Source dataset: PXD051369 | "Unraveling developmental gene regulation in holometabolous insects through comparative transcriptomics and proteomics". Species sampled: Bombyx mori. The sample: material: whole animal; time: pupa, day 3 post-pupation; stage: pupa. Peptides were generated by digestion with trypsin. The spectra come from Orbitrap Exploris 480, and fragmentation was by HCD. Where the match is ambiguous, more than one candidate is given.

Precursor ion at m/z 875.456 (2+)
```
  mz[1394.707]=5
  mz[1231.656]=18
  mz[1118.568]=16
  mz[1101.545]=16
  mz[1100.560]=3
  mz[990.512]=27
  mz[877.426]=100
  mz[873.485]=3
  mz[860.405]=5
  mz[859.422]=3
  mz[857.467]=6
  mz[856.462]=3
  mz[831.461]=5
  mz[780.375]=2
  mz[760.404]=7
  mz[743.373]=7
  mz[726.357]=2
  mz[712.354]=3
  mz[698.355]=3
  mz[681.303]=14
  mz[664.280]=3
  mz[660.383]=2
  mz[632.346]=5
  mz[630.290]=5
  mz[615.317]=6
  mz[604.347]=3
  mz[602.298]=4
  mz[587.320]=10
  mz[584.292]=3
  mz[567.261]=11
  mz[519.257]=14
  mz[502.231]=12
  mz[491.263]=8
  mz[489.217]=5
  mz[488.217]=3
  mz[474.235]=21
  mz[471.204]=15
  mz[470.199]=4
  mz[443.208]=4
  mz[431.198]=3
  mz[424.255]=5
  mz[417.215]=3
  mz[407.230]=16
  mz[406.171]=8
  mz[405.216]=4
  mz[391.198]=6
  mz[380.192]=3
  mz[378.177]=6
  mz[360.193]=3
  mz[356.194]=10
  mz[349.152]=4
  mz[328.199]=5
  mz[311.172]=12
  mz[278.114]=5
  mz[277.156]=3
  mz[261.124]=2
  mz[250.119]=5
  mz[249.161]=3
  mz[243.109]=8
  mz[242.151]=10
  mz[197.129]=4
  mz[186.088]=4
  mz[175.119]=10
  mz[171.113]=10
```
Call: LGANYLQIPVNC[Carbamidomethyl]PYK
P(correct): 0.99
Mods: carbamidomethylation on C12; Theoretical neutral mass: 1748.8920 Da; Bonds covered: 11 of 14; Residues the ladder does not order: L1-G2, P13-K15
Ions assigned: 171.113 is b2, 186.088 is internal-AN, 197.129 is internal-PV, 242.151 is b3, 243.109 is internal-GAN, 249.161 is internal-YL-CO, 250.119 is internal-NY-CO, 261.124 is internal-PY, 277.156 is internal-YL, 278.114 is internal-NY, 311.172 is internal-PVN, 328.199 is a4, 349.152 is internal-ANY, 356.194 is b4, 391.198 is internal-NYL, 405.216 is internal-YLQ, 406.171 is internal-GANY, 407.230 is y3, 424.255 is internal-IPVN, 471.204 is internal-PVNC[Carbamidomethyl], 491.263 is a5, 502.231 is b5-NH3, 519.257 is b5, 567.261 is y4, 604.347 is a6, 615.317 is b6-NH3, 632.346 is b6, 664.280 is y5-NH3, 681.303 is y5, 743.373 is b7-NH3, 760.404 is b7, 780.375 is y6, 856.462 is b8-NH3, 860.405 is y7-NH3, 873.485 is b8, 877.426 is y7, 990.512 is y8, 1101.545 is y9-NH3, 1118.568 is y9, 1231.656 is y10, 1394.707 is y11